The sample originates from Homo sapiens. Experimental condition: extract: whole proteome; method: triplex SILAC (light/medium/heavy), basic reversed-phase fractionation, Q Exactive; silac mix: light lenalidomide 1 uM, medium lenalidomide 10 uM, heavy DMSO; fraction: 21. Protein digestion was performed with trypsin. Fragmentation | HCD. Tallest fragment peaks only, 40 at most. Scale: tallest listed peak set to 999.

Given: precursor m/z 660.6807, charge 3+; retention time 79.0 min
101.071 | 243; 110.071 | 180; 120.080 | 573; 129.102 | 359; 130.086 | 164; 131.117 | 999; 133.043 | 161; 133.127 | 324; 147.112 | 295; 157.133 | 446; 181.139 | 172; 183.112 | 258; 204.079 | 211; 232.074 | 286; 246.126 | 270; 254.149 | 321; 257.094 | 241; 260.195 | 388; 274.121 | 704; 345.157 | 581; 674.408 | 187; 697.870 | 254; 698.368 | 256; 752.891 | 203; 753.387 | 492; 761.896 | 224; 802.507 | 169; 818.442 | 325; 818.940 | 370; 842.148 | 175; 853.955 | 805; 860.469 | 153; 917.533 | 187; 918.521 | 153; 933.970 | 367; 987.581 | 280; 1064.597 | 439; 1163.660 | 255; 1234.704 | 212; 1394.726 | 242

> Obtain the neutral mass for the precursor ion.
1979.020 Da, i.e. (m/z − 1.00728) × 3.

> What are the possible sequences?
  LC[+57.0215]ALQC[+57.0215]AVFDKTLAELK (99%)

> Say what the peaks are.
101.071 = immonium Q | 120.080 = immonium F | 129.102 = y1-H2O | 130.086 = y1-NH3 | 133.043 = immonium C(cam) | 147.112 = y1 | 204.079 = internal C[+57.0215]A-CO | 232.074 = internal C[+57.0215]A | 246.126 = a2 | 260.195 = y2 | 274.121 = b2 | 345.157 = b3 | 674.408 = y6 | 697.870 = y12 2+ | 698.368 = y12 2+ isotope | 752.891 = y13-H2O 2+ | 753.387 = y13-NH3 2+ | 761.896 = y13 2+ | 802.507 = y7 | 818.442 = y14 2+ | 818.940 = y14 2+ isotope | 853.955 = y15 2+ | 917.533 = y8 | 933.970 = y16 2+ | 1064.597 = y9 | 1163.660 = y10 | 1234.704 = y11 | 1394.726 = y12